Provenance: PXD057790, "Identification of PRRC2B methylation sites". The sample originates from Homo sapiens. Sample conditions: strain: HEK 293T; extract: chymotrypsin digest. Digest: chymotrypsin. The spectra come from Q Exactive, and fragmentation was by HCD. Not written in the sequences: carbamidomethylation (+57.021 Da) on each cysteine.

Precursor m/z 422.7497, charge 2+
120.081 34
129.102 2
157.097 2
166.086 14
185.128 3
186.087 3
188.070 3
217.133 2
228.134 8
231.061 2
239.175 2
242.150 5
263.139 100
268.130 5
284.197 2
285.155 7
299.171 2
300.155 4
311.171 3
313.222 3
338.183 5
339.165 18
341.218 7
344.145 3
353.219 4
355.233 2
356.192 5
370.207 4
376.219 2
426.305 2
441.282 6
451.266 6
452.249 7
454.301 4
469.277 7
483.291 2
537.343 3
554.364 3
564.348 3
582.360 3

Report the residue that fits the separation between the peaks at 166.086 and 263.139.
The spacing of 97.053 matches proline (P), whose residue mass is 97.053.

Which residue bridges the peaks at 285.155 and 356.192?
The gap amounts to 71.037; the matching residue is alanine (A) at residue mass 71.037.

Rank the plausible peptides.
{"QGVALLPF": "99%"}

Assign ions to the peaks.
- y1, 166.086
- y2, 263.139
- y3, 376.219
- b2, 186.087
- b3, 285.155
- b4, 356.192
- b5, 469.277
- b6, 582.360
- b3-NH3, 268.130
- b4-H2O, 338.183
- b4-NH3, 339.165
- b5-H2O, 451.266
- b5-NH3, 452.249
- b6-H2O, 564.348
- a5, 441.282
- a6, 554.364
- internal GV-CO, 129.102
- internal GV, 157.097
- internal AL, 185.128
- internal GVA, 228.134
- internal VAL, 284.197
- internal GVAL, 341.218
- imm(F), 120.081